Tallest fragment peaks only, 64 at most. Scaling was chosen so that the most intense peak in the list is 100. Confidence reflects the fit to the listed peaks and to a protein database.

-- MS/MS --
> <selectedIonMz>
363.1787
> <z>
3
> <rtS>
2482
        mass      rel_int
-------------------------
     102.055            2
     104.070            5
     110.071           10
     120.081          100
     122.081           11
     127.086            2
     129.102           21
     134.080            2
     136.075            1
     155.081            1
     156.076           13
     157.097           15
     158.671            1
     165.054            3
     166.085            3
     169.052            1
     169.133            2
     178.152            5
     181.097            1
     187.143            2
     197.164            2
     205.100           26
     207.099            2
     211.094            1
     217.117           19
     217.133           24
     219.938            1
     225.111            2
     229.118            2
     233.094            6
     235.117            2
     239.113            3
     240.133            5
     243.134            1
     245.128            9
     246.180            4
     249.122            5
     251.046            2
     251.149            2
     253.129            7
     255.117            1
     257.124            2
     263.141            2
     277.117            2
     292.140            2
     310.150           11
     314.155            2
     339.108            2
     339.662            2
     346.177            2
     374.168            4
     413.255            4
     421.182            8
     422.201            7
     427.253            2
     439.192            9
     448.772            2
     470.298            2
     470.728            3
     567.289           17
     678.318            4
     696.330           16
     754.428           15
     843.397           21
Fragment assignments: [(156.076, "y(1) +H"), (253.129, "y(2) +P"), (310.150, "y(3) +G"), (439.192, "y(4) +E"), (567.289, "y(5) +K"), (696.330, "y(6) +E"), (843.397, "y(7) +F"), (422.201, "y(7) 2+"), (470.728, "y(8) 2+ +P"), (314.155, "y(8) 3+"), (245.128, "b(2) +FP"), (235.117, "y(2)-H2O"), (292.140, "y(3)-H2O"), (421.182, "y(4)-H2O"), (211.094, "y(4)-H2O 2+"), (678.318, "y(6)-H2O"), (339.662, "y(6)-H2O 2+"), (217.133, "a(2)"), (127.086, "internal GP-CO"), (155.081, "internal GP"), (249.122, "internal FE-CO"), (277.117, "internal FE"), (374.168, "internal PFE"), (102.055, "Imm-E"), (110.071, "Imm-H"), (120.081, "Imm-F")]
Interpretation: FPFEKEGPH, 0.99
Mods: none | Formula: C52H70N12O14 | Mass error: +0.8 ppm | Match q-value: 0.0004 | Stretches of unproven order: none

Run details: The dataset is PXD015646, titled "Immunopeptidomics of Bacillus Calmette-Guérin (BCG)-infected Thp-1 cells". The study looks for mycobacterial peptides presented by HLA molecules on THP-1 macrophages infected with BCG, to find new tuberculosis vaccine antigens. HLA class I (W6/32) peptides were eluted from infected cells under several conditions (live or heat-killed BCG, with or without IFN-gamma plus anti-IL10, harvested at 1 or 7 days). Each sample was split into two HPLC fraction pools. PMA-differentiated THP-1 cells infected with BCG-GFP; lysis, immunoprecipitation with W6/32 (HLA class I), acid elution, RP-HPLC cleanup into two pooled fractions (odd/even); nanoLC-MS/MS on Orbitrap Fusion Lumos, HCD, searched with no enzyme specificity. Sample details: organism: Homo sapiens infected with Mycobacterium bovis BCG; strain: THP-1; material: macrophage-like cells (PMA-differentiated); treatment: infection with BCG-GFP; extract: HLA class I-bound peptides (W6/32 immunoprecipitation); fraction: pooled odd HPLC fractions. Peptides analyzed as is, no protease digest. Run on Orbitrap Fusion Lumos.